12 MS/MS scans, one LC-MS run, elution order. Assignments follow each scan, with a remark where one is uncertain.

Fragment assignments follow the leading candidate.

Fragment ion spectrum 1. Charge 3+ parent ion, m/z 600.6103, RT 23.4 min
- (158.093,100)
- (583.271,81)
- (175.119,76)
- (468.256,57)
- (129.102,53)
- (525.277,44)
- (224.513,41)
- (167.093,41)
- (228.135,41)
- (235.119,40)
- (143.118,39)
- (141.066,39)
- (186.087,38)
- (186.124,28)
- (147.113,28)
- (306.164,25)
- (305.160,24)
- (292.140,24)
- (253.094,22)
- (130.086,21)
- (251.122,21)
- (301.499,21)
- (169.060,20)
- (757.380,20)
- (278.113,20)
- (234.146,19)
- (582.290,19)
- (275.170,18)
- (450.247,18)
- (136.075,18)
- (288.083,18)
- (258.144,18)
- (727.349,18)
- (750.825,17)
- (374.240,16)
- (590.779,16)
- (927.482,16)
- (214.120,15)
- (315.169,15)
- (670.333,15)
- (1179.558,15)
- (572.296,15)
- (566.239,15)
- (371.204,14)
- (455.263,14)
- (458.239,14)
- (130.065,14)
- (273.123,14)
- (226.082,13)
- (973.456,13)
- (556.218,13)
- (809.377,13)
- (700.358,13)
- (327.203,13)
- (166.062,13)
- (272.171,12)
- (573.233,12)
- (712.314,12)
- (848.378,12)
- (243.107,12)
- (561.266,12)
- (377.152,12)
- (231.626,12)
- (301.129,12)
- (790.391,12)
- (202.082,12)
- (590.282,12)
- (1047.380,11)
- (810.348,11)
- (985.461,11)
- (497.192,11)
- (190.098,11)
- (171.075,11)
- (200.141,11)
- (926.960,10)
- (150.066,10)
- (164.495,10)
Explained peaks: {"y1 +K": 147.113, "y2 +S": 234.146, "y3 +H": 371.204, "y4 +P": 468.256, "y6 +AM": 670.333, "y10": 1179.558, "y10++": 590.282, "b2 +NA": 186.087, "y1-H2O": 129.102, "y1-NH3": 130.086, "y4-H2O": 450.247, "b2-NH3": 169.060, "a2": 158.093, "imm Y": 136.075, "y10++ M+1": 590.779}
Interpretation: NANSAYH(+57.02)DTVAMPHSK
Estimated probability: 0.60
Other contenders: NANSAYHDTVAM(+57.02)PHSK (confidence 0.10)
Positional isomers that this scan does not fully resolve.

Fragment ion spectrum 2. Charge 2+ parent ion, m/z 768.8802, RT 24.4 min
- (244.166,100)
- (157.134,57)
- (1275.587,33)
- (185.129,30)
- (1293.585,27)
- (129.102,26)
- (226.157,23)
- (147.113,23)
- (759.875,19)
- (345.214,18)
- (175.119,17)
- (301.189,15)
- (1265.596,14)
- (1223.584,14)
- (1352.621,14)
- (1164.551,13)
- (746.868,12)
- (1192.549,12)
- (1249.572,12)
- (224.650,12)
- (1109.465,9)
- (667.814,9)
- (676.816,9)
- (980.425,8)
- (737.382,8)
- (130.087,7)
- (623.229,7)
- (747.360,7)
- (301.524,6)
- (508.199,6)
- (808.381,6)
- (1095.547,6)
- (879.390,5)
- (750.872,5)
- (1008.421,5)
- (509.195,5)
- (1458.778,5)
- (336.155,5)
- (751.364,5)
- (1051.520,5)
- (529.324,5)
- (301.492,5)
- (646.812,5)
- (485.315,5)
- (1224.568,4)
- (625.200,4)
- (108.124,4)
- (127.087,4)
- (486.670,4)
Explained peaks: {"y1 +K": 147.113, "y2 +P": 244.166, "y3 +T": 345.214, "y13": 1352.621, "y13++": 676.816, "b2 +AL": 185.129, "b3 +E(+21.98)": 336.155, "b5 +GD": 508.199, "b6 +D": 623.229, "b9 +AKG": 879.390, "b10 +E": 1008.421, "b12 +AI": 1192.549, "b13 +T": 1293.585, "y1-H2O": 129.102, "y1-NH3": 130.087, "y2-H2O": 226.157, "y13-H2O++": 667.814, "b13-H2O": 1275.587, "a2": 157.134, "a10": 980.425, "a12": 1164.551, "a13": 1265.596, "prec-H2O++": 759.875}
Interpretation: ALEGDDAKGEAITPK with a sodium ion in place of a proton (+21.982 Da) (unlocalised)
Estimated probability: 0.90

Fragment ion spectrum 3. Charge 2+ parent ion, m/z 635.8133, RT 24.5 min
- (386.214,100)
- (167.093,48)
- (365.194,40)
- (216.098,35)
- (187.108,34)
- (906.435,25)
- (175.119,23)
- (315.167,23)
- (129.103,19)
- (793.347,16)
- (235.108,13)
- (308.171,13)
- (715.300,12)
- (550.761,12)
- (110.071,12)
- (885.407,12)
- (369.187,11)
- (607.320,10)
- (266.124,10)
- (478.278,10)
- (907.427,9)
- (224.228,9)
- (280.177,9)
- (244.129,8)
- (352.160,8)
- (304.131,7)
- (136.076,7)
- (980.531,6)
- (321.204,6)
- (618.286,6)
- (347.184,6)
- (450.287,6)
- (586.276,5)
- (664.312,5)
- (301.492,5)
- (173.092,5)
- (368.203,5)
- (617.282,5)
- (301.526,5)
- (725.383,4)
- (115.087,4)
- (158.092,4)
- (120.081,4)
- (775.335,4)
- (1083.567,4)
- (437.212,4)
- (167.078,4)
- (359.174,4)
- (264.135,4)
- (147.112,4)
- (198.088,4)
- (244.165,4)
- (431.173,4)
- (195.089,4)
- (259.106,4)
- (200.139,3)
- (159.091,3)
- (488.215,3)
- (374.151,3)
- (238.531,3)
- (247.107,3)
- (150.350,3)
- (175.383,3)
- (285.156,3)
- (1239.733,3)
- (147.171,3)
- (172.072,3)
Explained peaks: none
Interpretation: unknown

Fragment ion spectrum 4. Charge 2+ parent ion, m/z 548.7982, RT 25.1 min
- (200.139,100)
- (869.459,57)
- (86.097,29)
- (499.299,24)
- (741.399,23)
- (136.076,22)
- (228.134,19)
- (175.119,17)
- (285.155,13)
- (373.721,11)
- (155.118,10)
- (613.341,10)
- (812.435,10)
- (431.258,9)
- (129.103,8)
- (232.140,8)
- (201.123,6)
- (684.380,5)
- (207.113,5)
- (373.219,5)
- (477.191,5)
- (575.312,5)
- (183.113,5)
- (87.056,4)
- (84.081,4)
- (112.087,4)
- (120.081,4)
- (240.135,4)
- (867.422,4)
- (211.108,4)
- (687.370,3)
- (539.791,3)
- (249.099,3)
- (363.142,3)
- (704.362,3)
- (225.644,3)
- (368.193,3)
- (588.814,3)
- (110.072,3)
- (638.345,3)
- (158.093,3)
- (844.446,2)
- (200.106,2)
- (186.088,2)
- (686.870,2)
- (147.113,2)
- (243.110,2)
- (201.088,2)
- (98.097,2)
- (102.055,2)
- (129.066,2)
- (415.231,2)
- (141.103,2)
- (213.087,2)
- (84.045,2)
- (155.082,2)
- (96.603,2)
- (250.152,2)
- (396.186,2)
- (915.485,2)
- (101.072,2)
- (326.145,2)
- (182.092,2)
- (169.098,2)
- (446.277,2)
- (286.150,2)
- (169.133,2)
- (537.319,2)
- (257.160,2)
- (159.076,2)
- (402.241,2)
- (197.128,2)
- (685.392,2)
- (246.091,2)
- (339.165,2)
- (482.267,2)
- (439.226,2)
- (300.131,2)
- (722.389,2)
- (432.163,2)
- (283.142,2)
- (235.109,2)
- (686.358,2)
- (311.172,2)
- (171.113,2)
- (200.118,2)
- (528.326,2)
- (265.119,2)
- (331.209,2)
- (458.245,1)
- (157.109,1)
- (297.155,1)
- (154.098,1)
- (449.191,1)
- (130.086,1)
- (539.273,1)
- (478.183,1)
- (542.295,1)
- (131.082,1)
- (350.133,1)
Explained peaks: {"y1 +R": 175.119, "y2 +G": 232.140, "y3 +V": 331.209, "y5 +PA": 499.299, "y6 +N": 613.341, "y7 +A": 684.380, "y8 +G": 741.399, "y9 +A": 812.435, "y10 +G": 869.459, "b2 +(+57.02)-GL": 228.134, "b3 +G": 285.155, "y1-H2O": 157.109, "y1-NH3": 158.093, "y5-NH3": 482.267, "a1": 87.056, "a2": 200.139, "a3": 257.160, "prec-H2O++": 539.791, "int(GA-CO)": 101.072, "int(GA)": 129.066, "int(PA-CO)": 141.103, "int(PA)": 169.098, "int(LG)": 171.113, "int(AN)": 186.088, "int(GAN)": 243.110, "int(ANP)": 283.142, "imm L/I": 86.097, "imm R-NH3": 112.087}
Interpretation: (+57.02)-GLGAGANPAVGR
Estimated probability: 0.60

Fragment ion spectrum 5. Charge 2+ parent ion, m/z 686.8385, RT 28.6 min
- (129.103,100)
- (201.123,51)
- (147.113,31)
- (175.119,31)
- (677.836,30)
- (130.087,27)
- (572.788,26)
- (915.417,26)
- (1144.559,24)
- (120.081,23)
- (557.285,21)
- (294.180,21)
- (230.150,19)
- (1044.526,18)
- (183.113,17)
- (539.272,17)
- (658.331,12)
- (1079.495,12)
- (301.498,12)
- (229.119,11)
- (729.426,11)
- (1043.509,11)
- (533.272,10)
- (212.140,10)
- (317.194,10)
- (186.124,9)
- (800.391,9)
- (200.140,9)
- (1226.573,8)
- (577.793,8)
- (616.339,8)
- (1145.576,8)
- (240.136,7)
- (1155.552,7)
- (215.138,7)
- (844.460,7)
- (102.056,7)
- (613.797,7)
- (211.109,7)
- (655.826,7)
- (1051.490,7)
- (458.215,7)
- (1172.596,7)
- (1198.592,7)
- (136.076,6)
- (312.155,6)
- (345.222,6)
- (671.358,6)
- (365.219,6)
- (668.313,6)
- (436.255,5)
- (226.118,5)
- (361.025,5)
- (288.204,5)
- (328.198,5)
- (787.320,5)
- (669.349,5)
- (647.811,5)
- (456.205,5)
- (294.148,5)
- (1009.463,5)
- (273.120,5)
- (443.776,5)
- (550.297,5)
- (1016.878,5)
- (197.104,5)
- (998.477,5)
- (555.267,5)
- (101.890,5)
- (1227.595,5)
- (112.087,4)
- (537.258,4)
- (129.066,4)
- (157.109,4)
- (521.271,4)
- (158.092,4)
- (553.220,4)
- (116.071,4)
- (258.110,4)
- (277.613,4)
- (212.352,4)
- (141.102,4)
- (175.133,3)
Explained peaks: {"y1 +K": 147.113, "y2 +F": 294.180, "y3 +A": 365.219, "y4 +A": 436.255, "y5 +N": 550.297, "y7 +E(+21.98)V": 800.391, "y8 +D": 915.417, "y8++": 458.215, "y9 +K": 1043.509, "y10 +T": 1144.559, "y10++": 572.788, "b2 +EV": 229.119, "b10": 1079.495, "b11 +F": 1226.573, "y1-H2O": 129.103, "y1-NH3": 130.087, "y5-NH3": 533.272, "b2-H2O": 211.109, "b3-H2O": 312.155, "a1": 102.056, "a2": 201.123, "prec-H2O++": 677.836, "int(TK-H2O)": 212.140, "int(TK)": 230.150, "imm F": 120.081}
Interpretation: EVTKDEVNAAFK and a sodium ion in place of a proton (+21.982 Da), position not fixed by the fragments
Estimated probability: 0.90

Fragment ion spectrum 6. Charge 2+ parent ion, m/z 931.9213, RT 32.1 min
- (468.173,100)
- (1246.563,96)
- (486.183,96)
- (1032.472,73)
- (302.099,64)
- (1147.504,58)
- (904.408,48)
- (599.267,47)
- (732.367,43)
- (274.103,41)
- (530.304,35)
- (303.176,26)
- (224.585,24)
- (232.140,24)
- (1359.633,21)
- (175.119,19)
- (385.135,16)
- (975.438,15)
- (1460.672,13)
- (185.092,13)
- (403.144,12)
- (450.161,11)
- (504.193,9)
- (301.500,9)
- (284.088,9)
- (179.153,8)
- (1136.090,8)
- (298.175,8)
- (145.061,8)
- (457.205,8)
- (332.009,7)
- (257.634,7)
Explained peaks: {"y1 +R": 175.119, "y2 +G": 232.140, "y3 +A": 303.176, "y5 +QV": 530.304, "y7 +SD": 732.367, "y9 +GD": 904.408, "y10 +A": 975.438, "y11 +G": 1032.472, "y12 +D": 1147.504, "y13 +V": 1246.563, "y14 +I": 1359.633, "y15 +T": 1460.672, "b2 +(+57.02)-DE": 302.099, "b3 +T": 403.144, "b4 +T": 504.193, "b2-H2O": 284.088, "b3-H2O": 385.135, "b4-H2O": 486.183, "b5-H2O": 599.267, "a1": 145.061, "a2": 274.103}
Interpretation: (+57.02)-DETTIVDGAGDSDQVAGR
Estimated probability: 0.55
Other contenders: DE(+57.02)TTIVDGAGDSDQVAGR (confidence 0.10); D(+57.02)ETTIVDGAGDSDQVAGR (confidence 0.10)
Positional isomers that this scan does not fully resolve.

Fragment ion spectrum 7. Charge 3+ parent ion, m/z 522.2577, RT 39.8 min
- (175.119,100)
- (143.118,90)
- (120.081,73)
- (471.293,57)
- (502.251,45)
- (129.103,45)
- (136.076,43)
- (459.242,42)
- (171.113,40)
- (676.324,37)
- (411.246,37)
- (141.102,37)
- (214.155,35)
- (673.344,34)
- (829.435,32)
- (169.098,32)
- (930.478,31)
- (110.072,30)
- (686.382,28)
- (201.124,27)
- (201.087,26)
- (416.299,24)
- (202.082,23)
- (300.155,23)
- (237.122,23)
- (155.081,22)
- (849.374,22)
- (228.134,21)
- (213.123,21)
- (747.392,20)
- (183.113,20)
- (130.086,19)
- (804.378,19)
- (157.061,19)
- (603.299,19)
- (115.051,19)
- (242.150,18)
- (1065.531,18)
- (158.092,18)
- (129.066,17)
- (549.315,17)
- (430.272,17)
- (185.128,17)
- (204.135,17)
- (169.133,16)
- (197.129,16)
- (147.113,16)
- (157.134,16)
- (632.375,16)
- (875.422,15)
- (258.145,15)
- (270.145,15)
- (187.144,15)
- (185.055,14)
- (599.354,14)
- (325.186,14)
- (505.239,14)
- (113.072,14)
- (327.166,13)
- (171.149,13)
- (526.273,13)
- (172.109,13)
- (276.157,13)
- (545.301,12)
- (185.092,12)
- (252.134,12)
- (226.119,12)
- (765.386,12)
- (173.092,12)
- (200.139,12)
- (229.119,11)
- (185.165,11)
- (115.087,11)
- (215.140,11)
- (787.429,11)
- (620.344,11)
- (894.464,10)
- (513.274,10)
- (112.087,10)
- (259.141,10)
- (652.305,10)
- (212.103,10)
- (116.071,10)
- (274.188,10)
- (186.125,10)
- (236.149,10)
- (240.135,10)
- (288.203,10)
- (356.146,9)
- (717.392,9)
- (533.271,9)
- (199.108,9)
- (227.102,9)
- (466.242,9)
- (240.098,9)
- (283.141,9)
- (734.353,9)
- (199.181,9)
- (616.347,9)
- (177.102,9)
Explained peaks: {"y1 +R": 175.119, "y2 +V": 274.188, "y3 +H": 411.246, "y4 +D": 526.273, "y5 +F": 673.344, "y7 +GV": 829.435, "y8 +T": 930.478, "b2 +SN": 202.082, "y1-NH3": 158.092, "b2-NH3": 185.055, "int(TGV-H2O)": 240.135, "int(PAT-H2O)": 252.134, "int(TGV)": 258.145, "int(PAT)": 270.145, "int(NPA)": 283.141, "imm H": 110.072, "imm R-NH3": 112.087, "imm F": 120.081, "imm Y": 136.076}
Interpretation: SNPATYTGVFDHVR via the M+1 peak
Estimated probability: 0.99

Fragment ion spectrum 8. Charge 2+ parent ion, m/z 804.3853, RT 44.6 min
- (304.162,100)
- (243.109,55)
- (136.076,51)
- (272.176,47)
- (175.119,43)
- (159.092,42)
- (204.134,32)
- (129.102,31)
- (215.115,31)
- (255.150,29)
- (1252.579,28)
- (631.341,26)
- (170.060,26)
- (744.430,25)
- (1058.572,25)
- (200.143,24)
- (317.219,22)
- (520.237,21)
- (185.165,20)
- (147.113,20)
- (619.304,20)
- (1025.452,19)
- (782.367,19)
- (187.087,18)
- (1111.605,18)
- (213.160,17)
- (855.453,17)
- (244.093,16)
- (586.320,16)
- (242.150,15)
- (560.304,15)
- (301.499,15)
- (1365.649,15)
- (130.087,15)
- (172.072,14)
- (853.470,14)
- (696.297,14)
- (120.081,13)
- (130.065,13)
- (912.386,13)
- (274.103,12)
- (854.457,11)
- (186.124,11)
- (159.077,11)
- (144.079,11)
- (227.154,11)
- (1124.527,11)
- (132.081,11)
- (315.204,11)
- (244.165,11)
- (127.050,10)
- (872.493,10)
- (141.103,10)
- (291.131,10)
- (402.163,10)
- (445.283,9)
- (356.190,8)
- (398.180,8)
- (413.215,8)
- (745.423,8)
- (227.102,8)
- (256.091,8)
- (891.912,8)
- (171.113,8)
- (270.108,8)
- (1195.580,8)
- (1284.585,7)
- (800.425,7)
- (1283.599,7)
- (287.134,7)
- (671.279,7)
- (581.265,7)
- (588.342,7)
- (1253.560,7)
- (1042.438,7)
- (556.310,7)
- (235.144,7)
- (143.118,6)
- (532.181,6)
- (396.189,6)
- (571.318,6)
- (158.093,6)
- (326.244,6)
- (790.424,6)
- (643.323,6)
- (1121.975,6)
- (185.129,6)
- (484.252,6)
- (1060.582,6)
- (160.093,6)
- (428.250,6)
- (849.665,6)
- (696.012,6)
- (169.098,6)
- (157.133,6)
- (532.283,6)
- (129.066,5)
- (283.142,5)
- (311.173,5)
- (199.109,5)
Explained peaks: {"y1 +K": 147.113, "y2 +G": 204.134, "y3 +L": 317.219, "y4 +Q": 445.283, "y5 +D": 560.304, "y6 +A": 631.341, "y7 +L": 744.430, "y8 +Q": 872.493, "y9 +W": 1058.572, "b2 +TG": 159.077, "b3 +D": 274.103, "b4 +Q": 402.163, "y1-H2O": 129.102, "y1-NH3": 130.087, "y2-H2O": 186.124, "y4-NH3": 428.250, "y8-NH3": 855.453, "b3-H2O": 256.091, "b5-NH3": 532.181, "b6-CH4SO": 671.279, "imm W": 159.092}
Interpretation: TGDQM(+15.99)WQLADQLGK via the M+1 peak
Estimated probability: 0.99

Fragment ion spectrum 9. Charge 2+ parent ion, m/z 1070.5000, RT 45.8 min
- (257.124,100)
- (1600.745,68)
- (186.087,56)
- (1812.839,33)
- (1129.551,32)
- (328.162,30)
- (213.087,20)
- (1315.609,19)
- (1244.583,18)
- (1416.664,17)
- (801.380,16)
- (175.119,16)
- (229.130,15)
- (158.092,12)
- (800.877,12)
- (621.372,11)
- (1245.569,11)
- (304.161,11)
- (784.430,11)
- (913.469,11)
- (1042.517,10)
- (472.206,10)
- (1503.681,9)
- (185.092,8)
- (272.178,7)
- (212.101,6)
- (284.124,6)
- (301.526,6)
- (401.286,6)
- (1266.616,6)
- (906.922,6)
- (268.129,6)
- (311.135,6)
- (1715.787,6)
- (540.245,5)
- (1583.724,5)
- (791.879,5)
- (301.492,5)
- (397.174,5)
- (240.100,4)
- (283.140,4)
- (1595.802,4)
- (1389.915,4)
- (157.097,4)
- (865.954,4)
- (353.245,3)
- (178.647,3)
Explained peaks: {"y1 +R": 175.119, "y3 +IL": 401.286, "y5 +GY": 621.372, "y6 +Y": 784.430, "y7 +E": 913.469, "y8 +E": 1042.517, "y9 +S": 1129.551, "y10 +D": 1244.583, "y11 +A": 1315.609, "y12 +T": 1416.664, "y13 +S": 1503.681, "y14 +P": 1600.745, "y14++": 800.877, "y15 +D": 1715.787, "y16 +P": 1812.839, "y16++": 906.922, "b2 +(+57.02)-AG": 186.087, "b3 +A": 257.124, "b4 +A": 328.162, "b6 +PD": 540.245, "y14-NH3": 1583.724, "y14-H2O++": 791.879, "a2": 158.092, "a3": 229.130, "int(PS-CO)": 157.097, "int(PS)": 185.092, "int(PD)": 213.087, "int(APD)": 284.124, "int(PDPS)": 397.174, "int(PSTAD)": 472.206, "y14++ M+1": 801.380}
Interpretation: (+57.02)-AGAAPDPSTADSEEYGYILR
Estimated probability: 0.65

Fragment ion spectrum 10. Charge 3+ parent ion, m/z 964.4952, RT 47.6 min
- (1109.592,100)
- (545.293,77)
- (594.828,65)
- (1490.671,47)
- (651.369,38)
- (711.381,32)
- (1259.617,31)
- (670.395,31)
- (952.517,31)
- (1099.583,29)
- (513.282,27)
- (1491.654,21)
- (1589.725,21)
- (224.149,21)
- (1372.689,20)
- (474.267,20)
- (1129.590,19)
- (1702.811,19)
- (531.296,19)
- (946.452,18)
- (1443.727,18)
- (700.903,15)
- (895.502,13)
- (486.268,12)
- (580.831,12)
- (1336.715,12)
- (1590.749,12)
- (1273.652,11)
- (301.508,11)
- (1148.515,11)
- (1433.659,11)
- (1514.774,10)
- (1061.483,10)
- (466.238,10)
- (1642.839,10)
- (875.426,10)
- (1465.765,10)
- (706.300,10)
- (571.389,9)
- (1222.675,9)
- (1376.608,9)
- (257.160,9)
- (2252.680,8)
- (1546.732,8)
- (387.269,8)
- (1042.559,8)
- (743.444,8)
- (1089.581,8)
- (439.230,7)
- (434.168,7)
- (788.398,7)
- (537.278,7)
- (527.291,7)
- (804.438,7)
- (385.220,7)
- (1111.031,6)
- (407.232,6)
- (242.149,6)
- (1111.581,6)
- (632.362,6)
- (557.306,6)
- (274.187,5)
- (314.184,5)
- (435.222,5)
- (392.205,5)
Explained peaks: {"y4": 474.267, "y8": 788.398, "y9 +S": 875.426, "y10 +A": 946.452, "y11 +D": 1061.483, "y12 +S": 1148.515, "y14 +DL": 1376.608, "y15 +G": 1433.659, "y16 +G": 1490.671, "y17 +V": 1589.725, "y18 +L": 1702.811, "y24++": 1111.031, "b4": 486.268, "b5 +A": 557.306, "b6 +L": 670.395, "b9 +PGA": 895.502, "b10 +G": 952.517, "b11 +H": 1089.581, "b11++": 545.293, "b12++ +V": 594.828, "b13++ +L": 651.369, "b14++ +V": 700.903}
Interpretation: RTLDALPGAGHVLVGGDLSDASGAADVAER via the M+1 peak
Estimated probability: 0.99

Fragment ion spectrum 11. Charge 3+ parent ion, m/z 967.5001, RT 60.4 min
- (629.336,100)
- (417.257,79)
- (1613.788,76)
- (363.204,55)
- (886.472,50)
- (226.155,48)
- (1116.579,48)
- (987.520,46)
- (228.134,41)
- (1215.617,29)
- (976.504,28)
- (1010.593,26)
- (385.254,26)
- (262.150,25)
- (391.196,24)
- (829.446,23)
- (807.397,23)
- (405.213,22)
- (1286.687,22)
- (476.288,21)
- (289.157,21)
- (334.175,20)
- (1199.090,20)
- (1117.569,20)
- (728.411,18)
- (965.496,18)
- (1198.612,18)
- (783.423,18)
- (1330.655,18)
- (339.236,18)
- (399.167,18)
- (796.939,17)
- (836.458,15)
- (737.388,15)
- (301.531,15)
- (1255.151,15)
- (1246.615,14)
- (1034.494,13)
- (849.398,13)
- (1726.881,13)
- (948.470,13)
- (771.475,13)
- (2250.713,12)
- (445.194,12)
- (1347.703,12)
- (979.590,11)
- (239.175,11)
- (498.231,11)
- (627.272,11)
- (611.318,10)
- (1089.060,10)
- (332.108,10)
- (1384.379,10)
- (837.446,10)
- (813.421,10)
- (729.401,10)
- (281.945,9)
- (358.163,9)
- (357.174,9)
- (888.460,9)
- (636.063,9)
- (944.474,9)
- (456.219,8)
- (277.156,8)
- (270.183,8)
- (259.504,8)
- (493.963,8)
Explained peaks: {"y3 +GGR": 289.157, "y4 +K": 417.257, "y6 +PD": 629.336, "y7 +V": 728.411, "y8 +T": 829.446, "y9 +G": 886.472, "y10 +T": 987.520, "y11 +E": 1116.579, "y12 +V": 1215.617, "y13 +D": 1330.655, "y15 +PW": 1613.788, "y15++": 807.397, "y16 +L": 1726.881, "y18++ +PK": 976.504, "y22++": 1198.612, "y23++ +L": 1255.151, "b3 +AVG": 228.134, "b4 +Y": 391.196, "b9": 948.470, "b12 +PKL": 1286.687, "y6-H2O": 611.318, "y20-NH3++": 1089.060, "y23-NH3++": 1246.615, "a4": 363.204, "int(PK)": 226.155, "int(YL)": 277.156, "int(SDE)": 332.108, "int(GYL)": 334.175, "int(LPK)": 339.236, "int(DEL)": 358.163, "int(PWD)": 399.167, "int(LSDE)": 445.194, "int(PWDV)": 498.231, "int(PWDVE)": 627.272}
Interpretation: AVGYLSDELPKLPWDVETGTVPDKGGR via the M+1 peak
Estimated probability: 0.99

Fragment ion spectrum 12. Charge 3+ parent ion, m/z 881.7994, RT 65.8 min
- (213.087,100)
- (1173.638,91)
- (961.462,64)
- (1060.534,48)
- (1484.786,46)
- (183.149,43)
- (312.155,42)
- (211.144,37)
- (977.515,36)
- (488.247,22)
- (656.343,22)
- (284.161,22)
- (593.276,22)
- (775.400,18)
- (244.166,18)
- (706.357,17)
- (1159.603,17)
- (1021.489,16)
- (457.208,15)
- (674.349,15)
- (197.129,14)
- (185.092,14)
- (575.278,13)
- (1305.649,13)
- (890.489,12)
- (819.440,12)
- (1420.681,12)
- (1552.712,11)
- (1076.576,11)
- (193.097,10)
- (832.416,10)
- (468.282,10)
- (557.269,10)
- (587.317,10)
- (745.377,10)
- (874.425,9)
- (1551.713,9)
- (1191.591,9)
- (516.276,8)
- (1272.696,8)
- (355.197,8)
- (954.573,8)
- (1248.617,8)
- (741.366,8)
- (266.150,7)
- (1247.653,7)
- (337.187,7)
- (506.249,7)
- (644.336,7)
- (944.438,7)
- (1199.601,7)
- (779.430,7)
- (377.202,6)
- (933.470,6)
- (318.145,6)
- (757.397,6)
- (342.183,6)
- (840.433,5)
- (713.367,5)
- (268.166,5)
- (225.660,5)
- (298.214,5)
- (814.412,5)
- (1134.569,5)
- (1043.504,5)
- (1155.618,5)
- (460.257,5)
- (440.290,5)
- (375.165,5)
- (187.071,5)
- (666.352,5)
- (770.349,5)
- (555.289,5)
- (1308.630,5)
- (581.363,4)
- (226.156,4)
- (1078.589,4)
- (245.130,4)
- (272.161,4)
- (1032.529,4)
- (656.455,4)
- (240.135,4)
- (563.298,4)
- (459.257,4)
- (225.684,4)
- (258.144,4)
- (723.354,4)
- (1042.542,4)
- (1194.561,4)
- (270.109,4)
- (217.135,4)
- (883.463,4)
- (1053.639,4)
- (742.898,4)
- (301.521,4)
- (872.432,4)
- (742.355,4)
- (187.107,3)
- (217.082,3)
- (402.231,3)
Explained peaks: {"y3 +TEK": 377.202, "y4 +E": 506.249, "y5 +S": 593.276, "y6 +L": 706.357, "y7 +L": 819.440, "y8 +A": 890.489, "y9 +S": 977.515, "y10 +V": 1076.576, "y11 +P": 1173.638, "y11++": 587.317, "y12 +V": 1272.696, "y14 +PD": 1484.786, "y14++": 742.898, "y21++": 1078.589, "b2 +(+57.02)-YP": 318.145, "b3 +G": 375.165, "b4 +L": 488.247, "b5 +S": 575.278, "b6 +V": 674.349, "b7 +T": 775.400, "b8 +G": 832.416, "b9 +E": 961.462, "b10 +V": 1060.534, "b11 +V": 1159.603, "y2-H2O": 258.144, "y11-H2O": 1155.618, "b5-H2O": 557.269, "b6-H2O": 656.343, "b7-H2O": 757.397, "b8-H2O": 814.412, "a1": 193.097, "a4": 460.257, "a9": 933.470, "a10": 1032.529, "int(PD-CO)": 185.092, "int(GE)": 187.071, "int(SV)": 187.107, "int(VP)": 197.129, "int(PD)": 213.087, "int(SE)": 217.082, "int(PVS-H2O)": 266.150, "int(PGL)": 268.166, "int(SAL)": 272.161, "int(PVS)": 284.161, "int(ALL)": 298.214, "int(VPD)": 312.155, "int(PGLS)": 355.197, "int(PVSAL)": 468.282, "int(PVSALL)": 581.363}
Interpretation: (+57.02)-YPGLSVTGEVVPDVPVSALLSETEK
Estimated probability: 0.75

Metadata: This sample is of Streptomyces peucetius subsp. caesius origin. Proteins were cut into peptides with trypsin. Mass spectrometer Q Exactive HF, fragmentation HCD.